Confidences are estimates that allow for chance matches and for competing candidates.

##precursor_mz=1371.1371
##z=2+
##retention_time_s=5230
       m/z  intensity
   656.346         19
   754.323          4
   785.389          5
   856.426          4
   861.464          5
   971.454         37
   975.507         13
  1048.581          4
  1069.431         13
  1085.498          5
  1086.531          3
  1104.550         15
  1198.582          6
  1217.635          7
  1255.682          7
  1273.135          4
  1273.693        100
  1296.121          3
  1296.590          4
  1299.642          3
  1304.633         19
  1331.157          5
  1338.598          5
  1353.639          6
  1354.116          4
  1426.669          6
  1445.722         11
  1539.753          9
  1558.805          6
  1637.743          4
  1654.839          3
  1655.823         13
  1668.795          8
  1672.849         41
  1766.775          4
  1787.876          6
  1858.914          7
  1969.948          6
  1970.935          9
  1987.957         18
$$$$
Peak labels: 861.464 -> y5+; 975.507 -> y6+ +N; 1104.550 -> y7+ +E; 1217.635 -> y8+ +I; 1445.722 -> y10+ +NN; 1558.805 -> y11+ +L; 1672.849 -> y12+ +N; 1787.876 -> y13+ +D; 1858.914 -> y14+ +A; 1987.957 -> y15+ +E; 754.323 -> b4+; 1069.431 -> b7+ +EAD; 1637.743 -> b12+; 1766.775 -> b13+ +E; 1086.531 -> y7-H2O+; 1654.839 -> y12-H2O+; 1655.823 -> y12-NH3+; 1969.948 -> y15-H2O+; 1970.935 -> y15-NH3+; 656.346 -> b4-H3PO4+; 785.389 -> b5-H3PO4+; 856.426 -> b6-H3PO4+; 971.454 -> b7-H3PO4+; 1085.498 -> b8-H3PO4+; 1198.582 -> b9-H3PO4+; 1426.669 -> b11-H3PO4+; 1539.753 -> b12-H3PO4+; 1668.795 -> b13-H3PO4+
Top candidate: (+229.16)-ELS(+79.97)DEADNLNNIENNQNEK(+229.16)
Posterior probability: 0.99
PTMs: a TMT 6/10/11-plex tag on the N-terminus, phosphorylation on S3 and a TMT 6/10/11-plex tag on K19
Chemical formula: C103[13C]8H180N29[15N]2O47P
Precursor error: +0.1 ppm
Intensity explained: 64%
Bonds covered: 10 of 18
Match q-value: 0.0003
Observed mass: 2740.260 Da
Stretches of unproven order: E1-D4, N15-K19

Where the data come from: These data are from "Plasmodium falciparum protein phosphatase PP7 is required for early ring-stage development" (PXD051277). The specimen is from Plasmodium falciparum 3D7. Sample details: strain: 3D7 DiCre PP7-HA:loxP; material: schizonts (saponin-lysed parasite pellet); medium: RPMI 1640 with Albumax II in human erythrocytes; extract: SMOAC phosphopeptide enrichment, basic reversed-phase fractionation; tmt channels: vehicle (DMSO) vs rapamycin-induced PP7 disruption, 5 each; fraction: fraction 4. Cleaved with trypsin. Mass spectrometer Orbitrap Eclipse, fragmentation CID.